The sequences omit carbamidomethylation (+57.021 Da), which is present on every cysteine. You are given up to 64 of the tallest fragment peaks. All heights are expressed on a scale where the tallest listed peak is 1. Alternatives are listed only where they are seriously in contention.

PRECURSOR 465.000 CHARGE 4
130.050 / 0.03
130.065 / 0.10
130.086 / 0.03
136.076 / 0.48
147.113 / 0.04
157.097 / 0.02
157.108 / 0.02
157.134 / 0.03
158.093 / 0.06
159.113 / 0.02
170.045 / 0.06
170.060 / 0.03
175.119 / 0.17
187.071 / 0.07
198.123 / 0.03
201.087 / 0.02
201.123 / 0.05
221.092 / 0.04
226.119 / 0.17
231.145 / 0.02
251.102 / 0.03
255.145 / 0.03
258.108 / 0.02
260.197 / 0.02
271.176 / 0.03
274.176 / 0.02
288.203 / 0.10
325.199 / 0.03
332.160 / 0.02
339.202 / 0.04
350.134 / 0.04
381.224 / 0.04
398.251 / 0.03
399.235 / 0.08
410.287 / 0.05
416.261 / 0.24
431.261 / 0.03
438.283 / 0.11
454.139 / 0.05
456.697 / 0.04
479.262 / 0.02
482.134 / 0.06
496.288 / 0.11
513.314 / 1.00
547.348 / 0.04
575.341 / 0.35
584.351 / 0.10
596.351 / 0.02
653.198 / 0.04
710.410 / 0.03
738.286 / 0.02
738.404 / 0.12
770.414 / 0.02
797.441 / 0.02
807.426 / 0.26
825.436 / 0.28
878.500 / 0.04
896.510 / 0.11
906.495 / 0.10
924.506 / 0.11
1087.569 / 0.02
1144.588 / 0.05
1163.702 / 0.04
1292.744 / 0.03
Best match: RPAIHYSVYGEAPQIR
Confidence: near certain
Mods: none; Molecular formula: C84H129N25O23; Bonds covered: 13 of 15; Protein: SMB domain-containing protein (F6VTD3); Organism: Equus caballus; Observed mass: 1855.971 Da
Ion assignments: immonium Y 136.076, y1-H2O 157.108, y1-NH3 158.093, y1 175.119, internal GE 187.071, internal PQ-CO 198.123, internal EA 201.087, internal YG 221.092, internal PQ 226.119, internal YS 251.102, internal GEA 258.108, y2-NH3 271.176, y2 288.203, b3 325.199, internal PQI 339.202, internal YGE 350.134, y3-H2O 398.251, y3-NH3 399.235, a4 410.287, y3 416.261, b4 438.283, y4-NH3 496.288, y4 513.314, a5 547.348, b5 575.341, y5 584.351, a6 710.410, b6 738.404, y7 770.414, a7 797.441, b7-H2O 807.426, b7 825.436, a8 896.510, b8-H2O 906.495, b8 924.506, b9 1087.569, b10 1144.588

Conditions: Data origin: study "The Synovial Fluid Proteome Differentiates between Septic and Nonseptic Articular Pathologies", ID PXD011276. The sample analysed here came from Equus caballus. Recorded for this sample: material: synovial fluid; health: osteochondrosis; extract: ProteoMiner low-abundance protein enrichment, on-bead tryptic digest. The peptides come from proteins digested with trypsin. The spectra were recorded on Q Exactive.